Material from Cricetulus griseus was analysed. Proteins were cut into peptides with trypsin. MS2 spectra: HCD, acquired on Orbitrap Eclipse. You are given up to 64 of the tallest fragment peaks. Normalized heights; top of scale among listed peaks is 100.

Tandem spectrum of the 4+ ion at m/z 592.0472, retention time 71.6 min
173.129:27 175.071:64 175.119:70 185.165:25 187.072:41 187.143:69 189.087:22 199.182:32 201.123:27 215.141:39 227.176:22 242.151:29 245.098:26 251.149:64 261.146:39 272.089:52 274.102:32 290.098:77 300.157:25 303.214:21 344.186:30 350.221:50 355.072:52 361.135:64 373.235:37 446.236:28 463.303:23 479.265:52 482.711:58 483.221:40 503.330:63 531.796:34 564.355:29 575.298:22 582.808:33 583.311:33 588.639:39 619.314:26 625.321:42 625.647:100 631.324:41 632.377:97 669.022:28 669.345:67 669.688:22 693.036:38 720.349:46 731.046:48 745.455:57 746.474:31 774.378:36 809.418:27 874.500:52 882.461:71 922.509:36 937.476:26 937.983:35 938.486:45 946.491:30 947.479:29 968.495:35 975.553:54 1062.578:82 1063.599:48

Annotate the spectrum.
175.119  y1 +R
303.214  y2 +K
503.330  y4 +SL
632.377  y5 +E
745.455  y6 +L
373.235  y6^2+
874.500  y7 +E
975.553  y8 +T
1062.578  y9 +S
531.796  y9^2+
882.461  y15^2+
588.639  y15^3+
946.491  y16^2+ +Q
631.324  y16^3+
669.022  y17^3+ +L
731.046  y19^3+ +DA
175.071  b2 +SS
290.098  b3 +D
361.135  b4 +A
479.265  y8-18^2+
937.476  y16-18^2+
937.983  y16-17^2+
272.089  b3-18
173.129  LS-28 internal
187.072  DA internal
189.087  ST internal
201.123  LS internal
242.151  LQ internal
274.102  SDA internal
300.157  DAL internal
938.486  y16-17^2+ isotope

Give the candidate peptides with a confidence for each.
SSDALQGDKQC[Carbamidomethyl]LSTELESLKR
Match confidence: 0.99
Runners-up: none close

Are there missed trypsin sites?
Number missed: 2, directly after K9 and K20.

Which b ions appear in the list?
b2, b3 and b4.